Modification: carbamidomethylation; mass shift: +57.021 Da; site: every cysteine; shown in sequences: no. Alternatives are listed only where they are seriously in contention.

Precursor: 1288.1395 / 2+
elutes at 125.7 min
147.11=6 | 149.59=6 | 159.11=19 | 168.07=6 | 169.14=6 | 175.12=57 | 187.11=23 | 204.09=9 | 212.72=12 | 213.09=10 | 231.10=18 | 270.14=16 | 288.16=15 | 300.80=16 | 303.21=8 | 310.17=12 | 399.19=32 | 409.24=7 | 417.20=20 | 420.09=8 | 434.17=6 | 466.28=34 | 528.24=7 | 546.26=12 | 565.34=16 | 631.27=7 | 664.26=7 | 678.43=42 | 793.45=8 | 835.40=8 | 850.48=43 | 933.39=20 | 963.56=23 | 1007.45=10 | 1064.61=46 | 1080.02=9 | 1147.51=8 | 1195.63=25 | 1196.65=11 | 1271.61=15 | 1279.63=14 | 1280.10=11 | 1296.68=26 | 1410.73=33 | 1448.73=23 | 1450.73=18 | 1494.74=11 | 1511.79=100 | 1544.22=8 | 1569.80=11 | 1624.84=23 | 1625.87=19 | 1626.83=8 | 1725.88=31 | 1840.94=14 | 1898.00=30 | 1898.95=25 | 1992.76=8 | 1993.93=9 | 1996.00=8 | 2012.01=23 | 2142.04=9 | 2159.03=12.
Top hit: SVTEFNGDTITNTMTLGDIVYKR [almost certain, 99%]
Elemental formula: C111H179N29O39S
Monoisotopic mass: 2574.2636 Da
Share of listed intensity explained: 67%
Backbone bonds with an ion: 19 of 22
Protein's organism: Rattus norvegicus
Residues whose order the peaks leave open: S1-V2, D8-T9, T13-M14
Assigned peaks:
175.12	y1
303.21	y2
466.28	y3
565.34	y4
678.43	y5
793.45	y6
850.48	y7
963.56	y8
1064.61	y9
1296.68	y11
1410.73	y12
1511.79	y13
1624.84	y14
1840.94	y16
1898.00	y17
2012.01	y18
187.11	b2
288.16	b3
417.20	b4
1494.74	y13-NH3
2142.04	y19-NH3
270.14	b3-H2O
399.19	b4-H2O
546.26	b5-H2O
933.39	b9-H2O
1147.51	b11-H2O
1993.93	b19-NH3
159.11	a2
1279.63	precursor-NH3^2
213.09	TE-H2O internal
231.10	TE internal

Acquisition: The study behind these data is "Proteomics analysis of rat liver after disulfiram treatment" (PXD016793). Source species: Rattus norvegicus. Sample conditions: strain: Sprague-Dawley; material: liver; treatment: disulfiram; dose: 100 mg/kg body weight; medium: standard diet; time: 12 weeks. The proteins underwent trypsin digestion. Spectra were recorded on Q Exactive using HCD fragmentation.